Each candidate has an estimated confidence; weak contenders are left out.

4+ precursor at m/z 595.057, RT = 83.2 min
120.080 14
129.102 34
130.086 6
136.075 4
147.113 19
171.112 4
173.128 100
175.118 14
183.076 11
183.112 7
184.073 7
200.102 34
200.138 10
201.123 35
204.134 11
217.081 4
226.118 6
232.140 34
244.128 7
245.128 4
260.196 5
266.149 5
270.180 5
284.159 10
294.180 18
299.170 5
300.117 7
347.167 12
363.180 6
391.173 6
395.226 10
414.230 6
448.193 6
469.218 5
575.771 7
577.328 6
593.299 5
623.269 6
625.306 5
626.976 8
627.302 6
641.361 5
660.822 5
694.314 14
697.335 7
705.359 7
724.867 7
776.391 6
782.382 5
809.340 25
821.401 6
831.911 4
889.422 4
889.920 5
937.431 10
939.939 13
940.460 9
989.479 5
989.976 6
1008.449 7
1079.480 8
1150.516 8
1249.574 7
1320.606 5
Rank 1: SLAQVTDVDKAVAAAKDAFEN(+0.98)GR
Confidence: confident
Other possibilities: none found
Modifications: deamidation on N21; Molecular formula: C101H165N29O37; Calculated mass: 2376.1921 Da; Bond coverage: 18 of 22; Source protein: Cytosolic 10-formyltetrahydrofolate dehydrogenase (ALDH1L1, O75891); Residues: 454-476; Protein's organism: Homo sapiens
Fragment matches:
- 175.118: y1
- 232.140: y2
- 347.167: y3
- 623.269: y5
- 694.314: y6
- 809.340: y7
- 937.431: y8
- 469.218: y8 2+
- 1008.449: y9
- 1150.516: y11
- 575.771: y11 2+
- 625.306: y12 2+
- 660.822: y13 2+
- 724.867: y14 2+
- 782.382: y15 2+
- 831.911: y16 2+
- 889.422: y17 2+
- 593.299: y17 3+
- 939.939: y18 2+
- 626.976: y18 3+
- 989.479: y19 2+
- 201.123: b2
- 183.112: b2-H2O
- 697.335: b7-H2O
- 173.128: a2
- 171.112: internal AV
- 200.102: internal AQ
- 200.138: internal KA
- 217.081: internal TD
- 244.128: internal DK
- 299.170: internal AQV
- 414.230: internal VDKA
- 120.080: Imm-F
- 889.920: y17 2+ 13C
- 989.976: y19 2+ 13C

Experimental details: In terms of species, the sample is from Homo sapiens. Sample details: clinical group: histologically normal; time: fetal; material: liver; extract: basic reversed-phase peptide fractionation; method: basic reversed-phase fractionation, LTQ Orbitrap Elite; fraction: 16. The fragmentation method was HCD.